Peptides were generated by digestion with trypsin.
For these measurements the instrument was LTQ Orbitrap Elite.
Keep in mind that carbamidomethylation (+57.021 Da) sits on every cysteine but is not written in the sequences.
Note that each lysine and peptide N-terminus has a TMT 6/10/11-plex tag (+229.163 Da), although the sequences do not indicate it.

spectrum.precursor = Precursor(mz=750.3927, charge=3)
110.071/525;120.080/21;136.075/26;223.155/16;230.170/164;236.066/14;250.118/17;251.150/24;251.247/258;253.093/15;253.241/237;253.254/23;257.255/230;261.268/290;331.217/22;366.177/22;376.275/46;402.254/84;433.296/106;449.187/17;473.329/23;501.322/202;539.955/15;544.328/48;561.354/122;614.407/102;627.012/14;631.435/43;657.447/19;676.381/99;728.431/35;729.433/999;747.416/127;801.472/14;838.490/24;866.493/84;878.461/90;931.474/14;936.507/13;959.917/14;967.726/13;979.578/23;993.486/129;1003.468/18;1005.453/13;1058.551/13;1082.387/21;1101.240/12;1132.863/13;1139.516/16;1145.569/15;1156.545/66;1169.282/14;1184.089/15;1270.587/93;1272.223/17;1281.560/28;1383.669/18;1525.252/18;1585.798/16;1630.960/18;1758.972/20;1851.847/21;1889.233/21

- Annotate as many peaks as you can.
  y1 376.275
y2 433.296
y3 561.354
y4 676.381
y5 747.416
y6 878.461
y7 993.486
y8 1156.545
y9 1270.587
y10 1383.669
b1 331.217
b2 402.254
b3 501.322
b4 614.407
b5 729.433
b6 866.493
b7 979.578
y3-NH3 544.328
y8-NH3 1139.516
a3 473.329
HL-CO internal 223.155
HL internal 251.150
DH internal 253.093
IDH internal 366.177
immonium H 110.071
immonium Y 136.075
intact tag 230.170

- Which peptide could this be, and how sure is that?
  1. TAVIDHLNYDMADQGK, probability 99%